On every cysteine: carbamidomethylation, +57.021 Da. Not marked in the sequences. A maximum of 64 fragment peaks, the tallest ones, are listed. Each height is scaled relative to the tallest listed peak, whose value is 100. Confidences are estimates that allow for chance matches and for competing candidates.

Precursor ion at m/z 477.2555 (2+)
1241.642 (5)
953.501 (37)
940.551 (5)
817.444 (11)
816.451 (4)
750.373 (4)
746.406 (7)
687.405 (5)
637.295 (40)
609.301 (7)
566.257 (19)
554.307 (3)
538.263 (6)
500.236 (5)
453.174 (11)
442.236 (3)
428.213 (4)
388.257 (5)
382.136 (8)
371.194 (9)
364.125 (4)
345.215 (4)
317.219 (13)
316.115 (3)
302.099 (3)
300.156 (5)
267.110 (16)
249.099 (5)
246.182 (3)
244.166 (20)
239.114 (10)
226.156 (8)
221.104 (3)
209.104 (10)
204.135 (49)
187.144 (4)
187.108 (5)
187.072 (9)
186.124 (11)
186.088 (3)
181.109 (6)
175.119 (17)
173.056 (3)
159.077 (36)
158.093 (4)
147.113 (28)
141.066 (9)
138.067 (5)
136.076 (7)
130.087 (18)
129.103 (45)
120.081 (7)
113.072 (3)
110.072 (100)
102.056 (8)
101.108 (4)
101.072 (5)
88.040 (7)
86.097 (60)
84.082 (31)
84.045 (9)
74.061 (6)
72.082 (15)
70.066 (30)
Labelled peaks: 84.045 -> E-H2O immonium; 84.082 -> K-NH3 immonium; 86.097 -> L/I immonium; 88.040 -> D immonium; 101.108 -> K immonium; 102.056 -> E immonium; 110.072 -> H immonium; 129.103 -> y1-H2O; 130.087 -> y1-NH3; 147.113 -> y1; 159.077 -> int DA-CO; 186.124 -> y2-H2O; 187.072 -> int DA; 187.108 -> y2-NH3; 204.135 -> y2; 239.114 -> a2; 249.099 -> b2-H2O; 267.110 -> b2; 300.156 -> int DAL; 316.115 -> int EDA; 317.219 -> y3; 364.125 -> b3-H2O; 371.194 -> int DALA; 382.136 -> b3; 388.257 -> y4; 453.174 -> b4; 538.263 -> a5; 566.257 -> b5; 609.301 -> a6; 637.295 -> b6; 687.405 -> y7; 750.373 -> b7; 816.451 -> y8; 953.501 -> parent
Potential peptides:
1) HEDALAIGK 0.99
Modified residues: none; Calculated monoisotopic mass: 952.4978 Da; Error: -1.4 ppm; Intensity explained: 74%; Backbone bonds with an ion: 8 of 8; Protein: Fatty acid oxidation complex subunit alpha (fadJ2, A0ABY3YXY3); Organism: Streptomyces rimosus; Stretches of unproven order: none

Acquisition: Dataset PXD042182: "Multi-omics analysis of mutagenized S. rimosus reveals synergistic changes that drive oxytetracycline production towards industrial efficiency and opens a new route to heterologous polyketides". Species of origin: Streptomyces rimosus subsp. rimosus. Sample details: material: cells. The peptides result from digestion with trypsin. The instrument in this experiment was Q Exactive HF. These are deconvoluted peaks, so an ion of higher charge, the precursor included, can appear at its 1+ m/z.